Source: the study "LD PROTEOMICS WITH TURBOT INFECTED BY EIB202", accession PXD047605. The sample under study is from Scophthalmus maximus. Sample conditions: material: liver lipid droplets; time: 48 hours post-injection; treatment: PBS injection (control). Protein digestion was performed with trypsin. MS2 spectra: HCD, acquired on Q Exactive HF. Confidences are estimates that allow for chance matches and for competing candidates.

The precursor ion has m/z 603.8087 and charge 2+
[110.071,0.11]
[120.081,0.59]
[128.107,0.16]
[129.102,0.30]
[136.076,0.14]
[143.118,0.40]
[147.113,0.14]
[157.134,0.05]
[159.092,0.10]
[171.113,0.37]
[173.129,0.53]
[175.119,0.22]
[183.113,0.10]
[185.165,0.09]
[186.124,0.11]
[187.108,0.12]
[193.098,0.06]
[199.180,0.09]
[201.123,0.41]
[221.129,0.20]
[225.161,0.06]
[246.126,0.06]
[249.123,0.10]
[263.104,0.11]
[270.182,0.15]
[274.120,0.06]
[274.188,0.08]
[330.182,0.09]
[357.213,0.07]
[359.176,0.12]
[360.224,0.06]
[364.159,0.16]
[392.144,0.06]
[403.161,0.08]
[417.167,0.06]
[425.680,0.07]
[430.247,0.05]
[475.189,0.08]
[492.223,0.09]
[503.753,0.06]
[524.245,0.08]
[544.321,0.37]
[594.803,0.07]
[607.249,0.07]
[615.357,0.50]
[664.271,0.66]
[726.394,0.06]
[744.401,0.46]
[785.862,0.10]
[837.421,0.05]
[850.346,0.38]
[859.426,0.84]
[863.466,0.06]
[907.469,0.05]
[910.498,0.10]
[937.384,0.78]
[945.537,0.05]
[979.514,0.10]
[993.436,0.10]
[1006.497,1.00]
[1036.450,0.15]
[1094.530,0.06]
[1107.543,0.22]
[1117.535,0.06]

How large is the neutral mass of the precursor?
1205.603 Da, found by subtracting 1.00728 from the m/z and multiplying the difference by 2.

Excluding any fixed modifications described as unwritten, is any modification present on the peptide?
No, none to report.

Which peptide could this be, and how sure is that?
VTFDEAGNVVR
Conf.: 99%

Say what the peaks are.
m/z 120.081: imm. F
m/z 173.129: a2
m/z 175.119: y1
m/z 183.113: b2-H2O
m/z 201.123: b2
m/z 221.129: int TF-CO
m/z 249.123: int TF
m/z 263.104: int FD
m/z 274.188: y2
m/z 330.182: b3-H2O
m/z 392.144: int FDE
m/z 503.753: y9++
m/z 544.321: y5
m/z 594.803: parent-H2O++
m/z 615.357: y6
m/z 726.394: y7-H2O
m/z 744.401: y7
m/z 859.426: y8
m/z 1006.497: y9
m/z 1107.543: y10

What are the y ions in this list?
y1, y2, y5, y6, y7, y8, y9 and y10.

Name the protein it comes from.
5'-nucleotidase (SMAX5B_000014, A0A2U9CV50), residues 503 to 513 (not unique: other genes encoding it, 2).